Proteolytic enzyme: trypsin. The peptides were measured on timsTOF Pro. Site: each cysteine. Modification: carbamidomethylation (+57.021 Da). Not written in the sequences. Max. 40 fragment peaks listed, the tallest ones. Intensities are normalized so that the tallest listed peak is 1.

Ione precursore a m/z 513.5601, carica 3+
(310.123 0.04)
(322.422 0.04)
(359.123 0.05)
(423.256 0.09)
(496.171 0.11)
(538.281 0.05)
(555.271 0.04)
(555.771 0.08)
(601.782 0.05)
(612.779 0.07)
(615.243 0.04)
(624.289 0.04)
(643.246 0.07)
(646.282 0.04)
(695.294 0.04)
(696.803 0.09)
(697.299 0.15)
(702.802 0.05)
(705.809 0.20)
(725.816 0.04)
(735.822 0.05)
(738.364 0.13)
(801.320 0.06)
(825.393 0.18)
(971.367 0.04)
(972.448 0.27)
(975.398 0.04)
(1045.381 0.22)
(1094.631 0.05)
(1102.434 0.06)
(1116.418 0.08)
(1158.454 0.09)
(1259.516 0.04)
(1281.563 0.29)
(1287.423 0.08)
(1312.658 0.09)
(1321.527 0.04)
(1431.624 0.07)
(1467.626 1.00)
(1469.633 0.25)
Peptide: AGEGDHFSAEDIYK [very strong]
PTMs: none; Precursor error: -6.5 ppm; Backbone bonds with an ion: 11 of 13; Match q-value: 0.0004; Residues whose order the peaks leave open: A9-E10, Y13-K14
Peak labels: 1467.626 is y13, 1281.563 is y11, 972.448 is y8, 705.809 is y12^2, 825.393 is y7, 697.299 is y12-NH3^2, 738.364 is y6, 423.256 is y3, 696.803 is y12-H2O^2, 1116.418 is b11, 612.779 is y10^2, 801.320 is b8, 538.281 is y4, 615.243 is b12^2, 725.816 is y13-NH3^2, 555.271 is y9^2